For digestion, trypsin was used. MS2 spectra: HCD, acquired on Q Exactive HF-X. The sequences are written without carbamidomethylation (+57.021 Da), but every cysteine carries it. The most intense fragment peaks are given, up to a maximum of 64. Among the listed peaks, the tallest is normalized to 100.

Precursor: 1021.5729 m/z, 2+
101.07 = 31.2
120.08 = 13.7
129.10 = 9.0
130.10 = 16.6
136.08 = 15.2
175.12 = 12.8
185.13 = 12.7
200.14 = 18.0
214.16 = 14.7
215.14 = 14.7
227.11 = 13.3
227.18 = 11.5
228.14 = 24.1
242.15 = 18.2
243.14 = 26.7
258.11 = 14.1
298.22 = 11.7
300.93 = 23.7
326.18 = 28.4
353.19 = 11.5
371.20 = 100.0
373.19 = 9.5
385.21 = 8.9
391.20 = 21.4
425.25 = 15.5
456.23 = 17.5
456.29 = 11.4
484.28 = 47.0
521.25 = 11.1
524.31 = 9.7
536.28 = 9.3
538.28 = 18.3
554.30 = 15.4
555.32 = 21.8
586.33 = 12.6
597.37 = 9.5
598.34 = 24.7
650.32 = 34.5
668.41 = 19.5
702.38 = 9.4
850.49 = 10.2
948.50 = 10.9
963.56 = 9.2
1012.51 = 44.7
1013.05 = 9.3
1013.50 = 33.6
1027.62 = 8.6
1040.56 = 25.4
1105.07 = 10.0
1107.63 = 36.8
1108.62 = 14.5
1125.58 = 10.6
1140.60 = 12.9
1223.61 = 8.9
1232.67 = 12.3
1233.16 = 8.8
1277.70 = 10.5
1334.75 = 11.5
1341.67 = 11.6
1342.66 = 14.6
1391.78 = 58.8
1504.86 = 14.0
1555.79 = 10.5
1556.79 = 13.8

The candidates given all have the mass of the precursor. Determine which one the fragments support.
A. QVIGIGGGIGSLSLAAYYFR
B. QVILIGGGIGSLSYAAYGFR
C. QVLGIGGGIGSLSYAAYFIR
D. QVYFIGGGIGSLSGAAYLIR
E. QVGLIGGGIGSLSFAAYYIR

D, that is, QVYFIGGGIGSLSGAAYLIR. Compare the matched b and y ions: 2 for A, 2 for B, 3 for C, 9 for D and 2 for E.

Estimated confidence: firm, 99%
Peak identities:
- a1, 101.07
- imm(F), 120.08
- imm(Y), 136.08
- y1, 175.12
- a2, 200.14
- b2, 228.14
- b3-H2O, 373.19
- b3, 391.20
- b4-NH3, 521.25
- b4, 538.28
- y8, 850.49
- y9, 963.56
- precursor-NH3^2+, 1013.05
- y11, 1107.63
- y14, 1334.75
- y15, 1391.78
- y16, 1504.86